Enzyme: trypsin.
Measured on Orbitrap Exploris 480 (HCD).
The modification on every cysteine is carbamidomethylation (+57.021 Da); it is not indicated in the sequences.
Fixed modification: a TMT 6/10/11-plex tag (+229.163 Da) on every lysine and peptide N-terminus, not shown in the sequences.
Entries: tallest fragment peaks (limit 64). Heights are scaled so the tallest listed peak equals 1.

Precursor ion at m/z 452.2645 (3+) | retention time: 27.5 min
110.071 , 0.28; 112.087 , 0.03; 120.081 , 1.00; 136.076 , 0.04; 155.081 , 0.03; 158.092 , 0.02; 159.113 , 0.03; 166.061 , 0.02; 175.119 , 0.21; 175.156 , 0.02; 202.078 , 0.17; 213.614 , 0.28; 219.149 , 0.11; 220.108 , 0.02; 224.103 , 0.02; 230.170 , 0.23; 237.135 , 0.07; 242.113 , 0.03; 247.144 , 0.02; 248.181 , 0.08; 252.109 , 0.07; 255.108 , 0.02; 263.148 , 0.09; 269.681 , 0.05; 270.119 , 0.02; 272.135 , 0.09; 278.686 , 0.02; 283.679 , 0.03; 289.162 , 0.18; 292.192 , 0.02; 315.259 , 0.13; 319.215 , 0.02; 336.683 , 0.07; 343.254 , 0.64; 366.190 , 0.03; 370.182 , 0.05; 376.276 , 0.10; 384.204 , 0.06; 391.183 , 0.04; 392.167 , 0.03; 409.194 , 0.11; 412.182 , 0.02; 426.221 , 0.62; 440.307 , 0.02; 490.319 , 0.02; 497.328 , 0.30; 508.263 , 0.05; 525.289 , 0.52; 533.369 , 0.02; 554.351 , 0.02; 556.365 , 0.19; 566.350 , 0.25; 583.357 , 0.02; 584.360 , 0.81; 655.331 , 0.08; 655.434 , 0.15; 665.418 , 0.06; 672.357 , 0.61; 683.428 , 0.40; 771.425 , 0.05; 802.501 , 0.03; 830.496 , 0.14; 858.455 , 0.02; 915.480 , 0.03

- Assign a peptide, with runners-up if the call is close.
  * LPGSVFVHNR (99%)

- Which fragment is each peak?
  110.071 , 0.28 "imm(H)"; 112.087 , 0.03 "imm(R-NH3)"; 120.081 , 1.00 "imm(F)"; 136.076 , 0.04 "?"; 155.081 , 0.03 "internal-PG"; 158.092 , 0.02 "y1-NH3"; 159.113 , 0.03 "?"; 166.061 , 0.02 "?"; 175.119 , 0.21 "y1"; 175.156 , 0.02 "?"; 202.078 , 0.17 "?"; 213.614 , 0.28 "y3^2"; 219.149 , 0.11 "internal-VF-CO"; 220.108 , 0.02 "?"; 224.103 , 0.02 "internal-PGS-H2O"; 230.170 , 0.23 "whole tag"; 237.135 , 0.07 "internal-VH"; 242.113 , 0.03 "internal-PGS"; 247.144 , 0.02 "internal-VF"; 248.181 , 0.08 "?"; 252.109 , 0.07 "internal-HN"; 255.108 , 0.02 "?"; 263.148 , 0.09 "y4^2"; 269.681 , 0.05 "?"; 270.119 , 0.02 "?"; 272.135 , 0.09 "y2-NH3"; 278.686 , 0.02 "?"; 283.679 , 0.03 "?"; 289.162 , 0.18 "y2"; 292.192 , 0.02 "?"; 315.259 , 0.13 "a1"; 319.215 , 0.02 "?"; 336.683 , 0.07 "y5^2"; 343.254 , 0.64 "b1"; 366.190 , 0.03 "?"; 370.182 , 0.05 "?"; 376.276 , 0.10 "?"; 384.204 , 0.06 "internal-FVH"; 391.183 , 0.04 "?"; 392.167 , 0.03 "?"; 409.194 , 0.11 "y3-NH3"; 412.182 , 0.02 "?"; 426.221 , 0.62 "y3"; 440.307 , 0.02 "b2"; 490.319 , 0.02 "?"; 497.328 , 0.30 "b3"; 508.263 , 0.05 "y4-NH3"; 525.289 , 0.52 "y4"; 533.369 , 0.02 "?"; 554.351 , 0.02 "?"; 556.365 , 0.19 "a4"; 566.350 , 0.25 "b4-H2O"; 583.357 , 0.02 "?"; 584.360 , 0.81 "b4"; 655.331 , 0.08 "y5-NH3"; 655.434 , 0.15 "a5"; 665.418 , 0.06 "b5-H2O"; 672.357 , 0.61 "y5"; 683.428 , 0.40 "b5"; 771.425 , 0.05 "y6"; 802.501 , 0.03 "a6"; 830.496 , 0.14 "b6"; 858.455 , 0.02 "y7"; 915.480 , 0.03 "y8"

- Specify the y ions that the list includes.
  y1, y2, y3, y4, y5, y6, y7 and y8.

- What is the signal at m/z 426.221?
  The ion at m/z 426.221 is y3, corresponding to the last 3 residues (HNR), charge 1+.

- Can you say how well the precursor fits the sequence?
  With a calculated m/z of 452.2646, the error comes to -0.2 ppm.

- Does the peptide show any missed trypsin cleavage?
  Missed cleavages: none.